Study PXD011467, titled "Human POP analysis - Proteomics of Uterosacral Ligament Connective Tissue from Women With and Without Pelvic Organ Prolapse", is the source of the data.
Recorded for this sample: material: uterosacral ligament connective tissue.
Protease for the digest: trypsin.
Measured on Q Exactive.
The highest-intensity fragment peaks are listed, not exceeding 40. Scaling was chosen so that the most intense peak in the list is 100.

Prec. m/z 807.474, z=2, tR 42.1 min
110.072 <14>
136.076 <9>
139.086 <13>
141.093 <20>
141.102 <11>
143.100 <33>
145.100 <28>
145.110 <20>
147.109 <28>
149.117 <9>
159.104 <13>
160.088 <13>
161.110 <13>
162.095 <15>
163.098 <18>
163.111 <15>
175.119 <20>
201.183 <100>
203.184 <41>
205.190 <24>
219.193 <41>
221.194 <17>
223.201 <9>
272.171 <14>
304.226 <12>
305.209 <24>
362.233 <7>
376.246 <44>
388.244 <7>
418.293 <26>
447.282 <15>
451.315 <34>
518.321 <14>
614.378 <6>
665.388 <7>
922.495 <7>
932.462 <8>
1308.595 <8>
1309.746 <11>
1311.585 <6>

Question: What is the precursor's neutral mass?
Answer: 1612.933 Da [(m/z − 1.00728) × 2].

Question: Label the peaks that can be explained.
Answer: 451.315 y1, 376.246 b1, 447.282 b2, 518.321 b3, 665.388 b4, 922.495 b6, 305.209 whole tag

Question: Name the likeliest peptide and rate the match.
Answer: (itraq8)-AAAFEQLQK(itraq8) (confidence 99%)

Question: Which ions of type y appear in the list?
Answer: y1.

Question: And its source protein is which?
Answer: Mitochondrial import receptor subunit TOM70 (TOMM70, O94826), residues 160 to 168.